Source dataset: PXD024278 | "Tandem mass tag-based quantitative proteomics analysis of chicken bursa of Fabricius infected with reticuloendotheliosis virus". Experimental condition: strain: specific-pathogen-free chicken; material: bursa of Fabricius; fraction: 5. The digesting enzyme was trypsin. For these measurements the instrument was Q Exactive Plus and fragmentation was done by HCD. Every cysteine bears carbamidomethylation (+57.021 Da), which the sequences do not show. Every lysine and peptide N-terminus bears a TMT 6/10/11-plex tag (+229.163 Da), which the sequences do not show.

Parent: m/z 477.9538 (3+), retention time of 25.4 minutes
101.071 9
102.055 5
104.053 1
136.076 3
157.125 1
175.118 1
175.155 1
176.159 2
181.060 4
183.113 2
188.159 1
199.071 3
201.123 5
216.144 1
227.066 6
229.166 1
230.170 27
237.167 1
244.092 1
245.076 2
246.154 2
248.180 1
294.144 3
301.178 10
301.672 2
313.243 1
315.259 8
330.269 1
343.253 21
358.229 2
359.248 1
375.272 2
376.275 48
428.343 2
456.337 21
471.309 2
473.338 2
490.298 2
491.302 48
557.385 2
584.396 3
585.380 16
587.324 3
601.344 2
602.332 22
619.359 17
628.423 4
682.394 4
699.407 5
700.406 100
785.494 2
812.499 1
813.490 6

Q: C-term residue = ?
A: Lysine, i.e. K.

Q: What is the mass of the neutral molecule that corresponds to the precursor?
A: M = (m/z − 1.00728) × 3 = 1430.840 Da.

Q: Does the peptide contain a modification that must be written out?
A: None.

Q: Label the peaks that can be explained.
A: y1 (376.275), y2 (491.302), y2++ (246.154), y3 (619.359), b1 (343.253), b2 (456.337), b3 (585.380), b4 (700.406), b5 (813.490), y1-NH3 (359.248), y3-H2O (601.344), y3-NH3 (602.332), y3-H2O++ (301.178), y3-NH3++ (301.672), b4-H2O (682.394), a1 (315.259), a2 (428.343), a3 (557.385), a5 (785.494), internal-ED-H2O (227.066), internal-QD (244.092), internal-ED (245.076), Q immonium (101.071), E immonium (102.055), tag ion (230.170)

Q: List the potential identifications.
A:
1. IIEDLQDK, probability 0.99

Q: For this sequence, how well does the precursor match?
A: Calculated m/z 477.9535 implies an error of +0.6 ppm.

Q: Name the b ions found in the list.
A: b1, b2, b3, b4 and b5.